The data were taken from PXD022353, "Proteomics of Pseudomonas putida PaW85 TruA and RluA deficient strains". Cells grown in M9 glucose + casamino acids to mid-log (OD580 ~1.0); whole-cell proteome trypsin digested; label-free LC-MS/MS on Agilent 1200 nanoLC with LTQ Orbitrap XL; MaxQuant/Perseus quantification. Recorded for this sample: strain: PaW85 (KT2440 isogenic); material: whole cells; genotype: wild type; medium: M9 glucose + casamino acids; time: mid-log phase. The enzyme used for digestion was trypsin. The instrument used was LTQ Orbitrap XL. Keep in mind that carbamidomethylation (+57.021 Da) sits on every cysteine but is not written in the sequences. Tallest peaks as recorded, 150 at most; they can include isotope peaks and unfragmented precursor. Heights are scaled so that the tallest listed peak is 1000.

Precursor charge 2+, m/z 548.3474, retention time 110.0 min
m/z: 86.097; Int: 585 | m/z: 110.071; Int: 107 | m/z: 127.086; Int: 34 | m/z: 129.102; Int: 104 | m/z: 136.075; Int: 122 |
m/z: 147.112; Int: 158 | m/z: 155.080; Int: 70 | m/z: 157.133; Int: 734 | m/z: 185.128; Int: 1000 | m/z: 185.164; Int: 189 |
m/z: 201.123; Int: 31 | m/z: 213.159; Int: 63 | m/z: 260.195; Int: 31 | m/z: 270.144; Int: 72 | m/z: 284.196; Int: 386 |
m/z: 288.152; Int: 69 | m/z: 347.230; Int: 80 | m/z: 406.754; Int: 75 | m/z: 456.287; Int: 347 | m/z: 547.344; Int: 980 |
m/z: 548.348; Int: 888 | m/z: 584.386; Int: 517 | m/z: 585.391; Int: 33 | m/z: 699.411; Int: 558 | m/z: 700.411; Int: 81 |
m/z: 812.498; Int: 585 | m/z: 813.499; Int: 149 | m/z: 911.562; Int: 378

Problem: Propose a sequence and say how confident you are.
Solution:
1. ALVIDIRPAK (99%)

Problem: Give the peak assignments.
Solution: 147.112 -> y1, 584.386 -> y5, 699.411 -> y6, 812.498 -> y7, 406.754 -> y7^2, 911.562 -> y8, 456.287 -> y8^2, 185.128 -> b2, 284.196 -> b3, 129.102 -> y1-H2O, 201.123 -> y2-NH3, 157.133 -> a2, 548.348 -> prec^2, 185.164 -> int LV-CO, 213.159 -> int LV, 86.097 -> L/I immonium, 585.391 -> y5 iso1, 700.411 -> y6 iso1, 813.499 -> y7 iso1

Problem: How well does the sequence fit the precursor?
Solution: Computed m/z 548.3479, giving -0.8 ppm error.

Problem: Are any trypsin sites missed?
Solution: No.